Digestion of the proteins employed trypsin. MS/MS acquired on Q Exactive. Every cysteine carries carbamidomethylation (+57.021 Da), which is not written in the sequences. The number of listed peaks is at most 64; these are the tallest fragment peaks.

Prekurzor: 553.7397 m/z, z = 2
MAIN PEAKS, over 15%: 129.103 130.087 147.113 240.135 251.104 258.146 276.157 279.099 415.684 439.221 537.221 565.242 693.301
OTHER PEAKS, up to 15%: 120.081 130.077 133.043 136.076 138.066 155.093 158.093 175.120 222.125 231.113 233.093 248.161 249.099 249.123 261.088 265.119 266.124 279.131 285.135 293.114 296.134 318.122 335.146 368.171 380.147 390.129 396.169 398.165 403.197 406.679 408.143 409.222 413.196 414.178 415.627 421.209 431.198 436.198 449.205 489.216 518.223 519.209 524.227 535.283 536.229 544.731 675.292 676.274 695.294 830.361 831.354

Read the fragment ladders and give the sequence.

The precursor, m/z 553.7397 with charge state 2+, has neutral mass 1105.465 Da.

y ions in order from the C-terminus, measured from water plus a proton (19.018):
y1 175.120: +156.102 = R
y2 335.146: +160.026 = C(+57.02)
y3 436.198: +101.052 = T
y4 565.242: +129.044 = E
y5 693.301: +128.059 = Q
y6 830.361: +137.060 = H
Intact peptide (MH+) less the final y ion: 276.11 = possibly E + F (order not shown)

Result: [gap 276.11]HQETCR, incomplete where a mass is shown.

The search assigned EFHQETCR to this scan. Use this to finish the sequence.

EF weighs 276.111, for the gap of 276.11.
Its calculated mass is 1105.461 Da, and the precursor gives 1105.465.

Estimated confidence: 99%
Peaks accounted for: 175.12 = y1; 335.15 = y2; 436.20 = y3; 565.24 = y4; 693.30 = y5; 830.36 = y6; 415.68 = y6^2; 489.22 = y7^2; 414.18 = b3; 158.09 = y1-17; 318.12 = y2-17; 675.29 = y5-18; 676.27 = y5-17; 406.68 = y6-18^2; 396.17 = b3-18; 524.23 = b4-18; 249.12 = a2; 544.73 = precursor-18^2; 413.20 = FHQ internal; 120.08 = imm. F; 133.04 = imm. C(cam)